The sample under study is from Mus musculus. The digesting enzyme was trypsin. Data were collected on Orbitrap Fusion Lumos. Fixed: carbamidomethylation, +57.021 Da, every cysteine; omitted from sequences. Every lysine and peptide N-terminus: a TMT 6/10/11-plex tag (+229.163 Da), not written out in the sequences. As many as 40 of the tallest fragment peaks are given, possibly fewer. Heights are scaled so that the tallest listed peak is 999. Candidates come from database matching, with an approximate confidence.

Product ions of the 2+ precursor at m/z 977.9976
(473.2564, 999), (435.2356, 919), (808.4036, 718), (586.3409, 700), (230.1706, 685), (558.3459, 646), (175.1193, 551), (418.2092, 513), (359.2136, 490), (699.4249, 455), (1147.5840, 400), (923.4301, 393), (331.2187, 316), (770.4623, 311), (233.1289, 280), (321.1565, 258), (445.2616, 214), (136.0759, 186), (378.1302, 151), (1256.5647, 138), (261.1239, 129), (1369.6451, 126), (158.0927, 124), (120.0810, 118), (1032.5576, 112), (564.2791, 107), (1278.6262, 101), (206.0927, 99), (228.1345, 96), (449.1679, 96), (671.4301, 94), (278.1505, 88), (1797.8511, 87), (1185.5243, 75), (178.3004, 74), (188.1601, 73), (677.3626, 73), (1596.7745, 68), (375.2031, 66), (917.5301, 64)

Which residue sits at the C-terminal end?
It is arginine (R).

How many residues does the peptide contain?
Residues: 14.

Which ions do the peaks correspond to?
* 175.1193 = y1 +R
* 435.2356 = y3 +PY
* 564.2791 = y4 +E
* 677.3626 = y5 +I
* 808.4036 = y6 +M
* 923.4301 = y7 +D
* 1185.5243 = y9 +FD
* 1256.5647 = y10 +A
* 1369.6451 = y11 +I
* 1596.7745 = y13 +NI
* 359.2136 = b1 +E
* 473.2564 = b2 +N
* 586.3409 = b3 +I
* 699.4249 = b4 +I
* 770.4623 = b5 +A
* 917.5301 = b6 +F
* 1032.5576 = b7 +D
* 1147.5840 = b8 +D
* 1278.6262 = b9 +M
* 158.0927 = y1-NH3
* 321.1565 = y2-NH3
* 418.2092 = y3-NH3
* 331.2187 = a1
* 445.2616 = a2
* 558.3459 = a3
* 671.4301 = a4
* 228.1345 = int(NI)
* 233.1289 = int(PY-CO)
* 261.1239 = int(PY)
* 378.1302 = int(FDD)
* 449.1679 = int(AFDD)
* 120.0810 = Imm-F
* 136.0759 = Imm-Y
* 230.1706 = intact tag

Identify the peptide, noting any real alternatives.
1. ENIIAFDDMIEPYR [0.99]

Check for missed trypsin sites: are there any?
No, none.

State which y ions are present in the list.
y1, y3, y4, y5, y6, y7, y9, y10, y11 and y13.

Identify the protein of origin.
Solute carrier family 12 member 2 (Slc12a2, P55012), residues 1092 to 1105.